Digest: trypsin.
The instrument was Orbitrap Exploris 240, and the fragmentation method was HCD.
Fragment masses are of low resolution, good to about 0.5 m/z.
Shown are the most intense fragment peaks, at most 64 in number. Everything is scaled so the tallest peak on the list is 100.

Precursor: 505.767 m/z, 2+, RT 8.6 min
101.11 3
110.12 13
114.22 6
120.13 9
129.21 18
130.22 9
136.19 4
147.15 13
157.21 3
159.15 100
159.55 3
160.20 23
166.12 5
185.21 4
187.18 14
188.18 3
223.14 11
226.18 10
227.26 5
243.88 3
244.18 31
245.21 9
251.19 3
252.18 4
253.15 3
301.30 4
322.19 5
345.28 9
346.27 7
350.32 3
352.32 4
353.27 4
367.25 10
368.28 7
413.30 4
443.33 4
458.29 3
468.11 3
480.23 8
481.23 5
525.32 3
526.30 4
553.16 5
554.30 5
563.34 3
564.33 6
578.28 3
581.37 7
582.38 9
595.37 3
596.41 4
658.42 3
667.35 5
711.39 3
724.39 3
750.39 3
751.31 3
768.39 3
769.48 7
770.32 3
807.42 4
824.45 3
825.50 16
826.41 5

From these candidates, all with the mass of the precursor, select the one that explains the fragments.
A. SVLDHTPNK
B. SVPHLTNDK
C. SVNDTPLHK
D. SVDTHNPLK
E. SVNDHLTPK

E fits best.

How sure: high, 99%
What each peak is: [(159.15, "a2"), (244.18, "y2"), (129.21, "y1-H2O"), (187.18, "b2"), (147.15, "y1"), (110.12, "imm. H"), (226.18, "y2-H2O"), (345.28, "y3"), (553.16, "b5"), (807.42, "y7-NH3"), (301.30, "b3"), (750.39, "b7-NH3"), (824.45, "y7"), (595.37, "y5"), (458.29, "y4")]